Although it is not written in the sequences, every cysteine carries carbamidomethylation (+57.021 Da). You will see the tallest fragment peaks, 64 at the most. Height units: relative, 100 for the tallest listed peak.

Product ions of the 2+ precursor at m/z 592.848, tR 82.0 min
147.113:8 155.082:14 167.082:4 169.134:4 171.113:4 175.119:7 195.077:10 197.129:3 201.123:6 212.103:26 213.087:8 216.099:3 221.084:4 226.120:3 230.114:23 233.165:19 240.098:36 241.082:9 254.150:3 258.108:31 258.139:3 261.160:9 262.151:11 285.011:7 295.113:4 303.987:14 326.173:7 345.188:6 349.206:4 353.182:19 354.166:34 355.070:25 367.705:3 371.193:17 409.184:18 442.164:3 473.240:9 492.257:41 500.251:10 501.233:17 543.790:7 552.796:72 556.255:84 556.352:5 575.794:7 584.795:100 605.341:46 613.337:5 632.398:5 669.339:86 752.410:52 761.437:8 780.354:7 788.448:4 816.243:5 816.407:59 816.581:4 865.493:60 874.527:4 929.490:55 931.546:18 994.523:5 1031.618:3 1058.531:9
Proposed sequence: GPVGLEGLLTTK (0.90)
Elemental formula: C53H93N13O17
Monoisotopic mass: 1183.6812 Da
Matched intensity: 5%
Bond coverage: 7 of 11
Organism: Bos taurus
Observed mass: 1183.681 Da
Residues whose order the peaks leave open: G1-P2, G7-L9
Marked peaks:
147.113 y1
155.082 b2
254.150 b3
349.206 y3
632.398 y6
761.437 y7
874.527 y8
931.546 y9
Another precursor seems to contribute: QELFLFM(ox)SR [z=2] - y1 175.119, b2 258.108, y2 262.151, b3 371.193, y3 409.184, y4 556.255, y5 669.339, y6 816.407, y7 929.490, y8 1058.531

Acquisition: The sample was obtained from Bos taurus. Experimental condition: material: testes parenchyma. Digestion protease: trypsin. The peptide ions were fragmented by HCD; the mass spectrometer was Q Exactive.